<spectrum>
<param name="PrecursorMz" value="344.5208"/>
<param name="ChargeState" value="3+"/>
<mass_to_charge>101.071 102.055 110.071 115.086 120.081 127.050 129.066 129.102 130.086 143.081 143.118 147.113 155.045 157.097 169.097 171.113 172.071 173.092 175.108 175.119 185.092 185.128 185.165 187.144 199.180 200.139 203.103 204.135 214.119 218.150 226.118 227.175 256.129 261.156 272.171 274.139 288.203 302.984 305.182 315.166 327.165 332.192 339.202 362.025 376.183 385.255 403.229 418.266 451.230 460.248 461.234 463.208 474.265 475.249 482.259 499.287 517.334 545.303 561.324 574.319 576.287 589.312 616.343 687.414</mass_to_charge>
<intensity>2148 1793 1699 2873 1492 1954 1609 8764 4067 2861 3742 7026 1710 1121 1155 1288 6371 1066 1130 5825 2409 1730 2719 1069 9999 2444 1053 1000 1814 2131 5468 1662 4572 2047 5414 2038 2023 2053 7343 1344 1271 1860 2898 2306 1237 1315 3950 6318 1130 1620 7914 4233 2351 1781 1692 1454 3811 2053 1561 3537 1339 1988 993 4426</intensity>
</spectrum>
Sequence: TTAAAAAAAANK, very high, 99%
Molecular formula: C42H74N14O16; Monoisotopic mass: 1030.5407 Da; Precursor error: -0.1 ppm; Intensity explained: 27%; From protein: Histone H2A (LOC104217304, A0A1U7VCM2); Protein positions: 14-25; Measured neutral mass: 1030.541 Da; Residues whose order the peaks leave open: none
Annotation: y1-H2O = 129.102 | y1 = 147.113 | b3-H2O = 256.129 | y1-NH3 = 130.086 | y4 = 403.229 | b2-H2O = 185.092 | y5 = 474.265 | y6 = 545.303 | y2 = 261.156 | b3 = 274.139 | y3 = 332.192 | internal AAA = 214.119 | y3-NH3 = 315.166 | b4-H2O = 327.165 | a2 = 175.108 | b2 = 203.103 | y7 = 616.343

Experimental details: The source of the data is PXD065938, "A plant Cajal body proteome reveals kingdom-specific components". Organism: Nicotiana benthamiana. Conditions of this sample: material: leaf nuclear fractions and isolated Cajal bodies; extract: fluorescence-activated sorted nuclei and particles, crosslink reversed; method: label-free, Orbitrap Exploris 480, top20 HCD; pooled peak list. The proteins were cleaved with trypsin. The peak lists were processed by MaxQuant, which moves fragments of known charge to their 1+ m/z.